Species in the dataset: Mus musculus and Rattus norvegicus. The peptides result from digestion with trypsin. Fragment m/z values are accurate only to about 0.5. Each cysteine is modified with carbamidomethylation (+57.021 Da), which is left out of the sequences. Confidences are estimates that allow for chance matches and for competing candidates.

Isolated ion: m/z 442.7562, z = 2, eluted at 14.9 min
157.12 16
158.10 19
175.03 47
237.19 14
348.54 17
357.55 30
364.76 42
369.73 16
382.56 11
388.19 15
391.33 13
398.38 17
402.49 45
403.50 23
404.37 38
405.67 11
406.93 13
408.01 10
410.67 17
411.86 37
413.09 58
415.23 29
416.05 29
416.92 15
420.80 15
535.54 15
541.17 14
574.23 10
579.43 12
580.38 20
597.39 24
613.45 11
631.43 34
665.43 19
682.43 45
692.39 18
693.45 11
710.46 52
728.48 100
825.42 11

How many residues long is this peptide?
The peptide is 9 residues long.

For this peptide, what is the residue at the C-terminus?
R (arginine).

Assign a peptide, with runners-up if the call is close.
RPGATGGLR
Estimated confidence: 99%
Lower-ranked matches: none in contention

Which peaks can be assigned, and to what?
* 157.12 = y1-H2O
* 175.03 = y1
* 237.19 = b2-NH3
* 364.76 = y8++
* 402.49 = y4
* 579.43 = b7-H2O
* 580.38 = b7-NH3
* 597.39 = b7
* 613.45 = y7-H2O
* 631.43 = y7
* 692.39 = b8-H2O
* 710.46 = b8
* 728.48 = y8

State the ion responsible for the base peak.
The ion observed at m/z 728.48 is y8. It represents the last 8 residues (PGATGGLR), charge 1+.